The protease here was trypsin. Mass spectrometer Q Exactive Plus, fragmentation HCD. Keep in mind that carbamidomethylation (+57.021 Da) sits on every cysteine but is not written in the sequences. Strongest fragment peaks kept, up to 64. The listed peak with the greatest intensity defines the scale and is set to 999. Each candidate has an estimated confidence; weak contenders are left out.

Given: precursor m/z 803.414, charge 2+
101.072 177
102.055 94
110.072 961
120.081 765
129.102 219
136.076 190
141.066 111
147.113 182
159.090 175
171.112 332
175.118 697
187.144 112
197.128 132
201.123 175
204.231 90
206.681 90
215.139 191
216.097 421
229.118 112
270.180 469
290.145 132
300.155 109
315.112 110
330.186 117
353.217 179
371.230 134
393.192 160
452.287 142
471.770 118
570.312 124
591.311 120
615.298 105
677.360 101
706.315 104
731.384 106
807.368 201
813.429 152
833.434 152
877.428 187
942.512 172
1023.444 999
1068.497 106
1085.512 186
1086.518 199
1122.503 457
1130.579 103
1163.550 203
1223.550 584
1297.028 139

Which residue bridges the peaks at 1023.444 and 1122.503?
The two peaks differ by 99.059; this matches valine (V), residue mass 99.068.

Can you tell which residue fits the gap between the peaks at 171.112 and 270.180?
The interval measures 99.068 and matches valine (V), residue mass 99.068.

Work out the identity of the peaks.
175.118 y1+ +R
393.192 y3+ +SM
706.315 y6+ +TPD
807.368 y7+ +T
1023.444 y9+ +TD
1122.503 y10+ +V
1223.550 y11+ +T
171.112 b2+ +LG
270.180 b3+ +V
300.155 internal-TTP
371.230 internal-GVLT

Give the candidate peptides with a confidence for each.
LGVLTVTDTTPDSMR - high, 99%

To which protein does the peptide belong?
Putative tenascin-XA (TNXA, Q16473), residues 47 to 61 (other genes whose proteins hold it: 1).

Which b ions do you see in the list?
b2 and b3.

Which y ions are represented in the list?
y1, y3, y6, y7, y9, y10 and y11.